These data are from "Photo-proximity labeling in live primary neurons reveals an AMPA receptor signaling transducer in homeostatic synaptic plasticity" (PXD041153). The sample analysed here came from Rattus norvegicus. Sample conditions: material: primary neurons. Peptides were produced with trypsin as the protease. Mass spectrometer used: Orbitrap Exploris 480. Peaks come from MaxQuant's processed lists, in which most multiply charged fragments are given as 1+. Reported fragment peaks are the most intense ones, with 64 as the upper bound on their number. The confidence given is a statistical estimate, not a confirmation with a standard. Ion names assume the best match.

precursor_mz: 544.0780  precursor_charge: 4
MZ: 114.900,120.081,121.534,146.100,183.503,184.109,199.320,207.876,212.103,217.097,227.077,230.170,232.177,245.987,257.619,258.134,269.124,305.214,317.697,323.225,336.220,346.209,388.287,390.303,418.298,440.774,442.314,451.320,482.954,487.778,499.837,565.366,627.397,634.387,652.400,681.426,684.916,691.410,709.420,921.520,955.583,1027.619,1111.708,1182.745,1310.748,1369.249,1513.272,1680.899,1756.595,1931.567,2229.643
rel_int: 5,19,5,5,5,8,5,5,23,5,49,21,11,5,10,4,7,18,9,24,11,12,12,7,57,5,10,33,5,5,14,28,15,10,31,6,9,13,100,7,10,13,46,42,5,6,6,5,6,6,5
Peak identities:
mz,ion
120.081,F immonium
184.109,internal PN-CO
212.103,internal PN
269.124,internal GPN
305.214,intact tag
390.303,a_1
418.298,b_1
442.314,y_2(2+)
451.320,y_1
565.366,b_2
627.397,y_6(2+)
634.387,b_3-H2O
652.400,b_3
681.426,a_4
691.410,b_4-H2O
709.420,b_4
1111.708,y_4
1182.745,y_5
What it could be:
#1 (+304.21)-LFSGPNAANNK(+304.21)K(+304.21) (99%)
Modifications: a TMTpro tag on the N-terminus, a TMTpro tag on K11 and a TMTpro tag on K12
Formula: C79[13C]21H164N20[15N]6O26
Calculated monoisotopic mass: 2172.2837 Da
Error: -0.4 ppm
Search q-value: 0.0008
Organism: Rattus norvegicus
Order taken from the database: P5-N6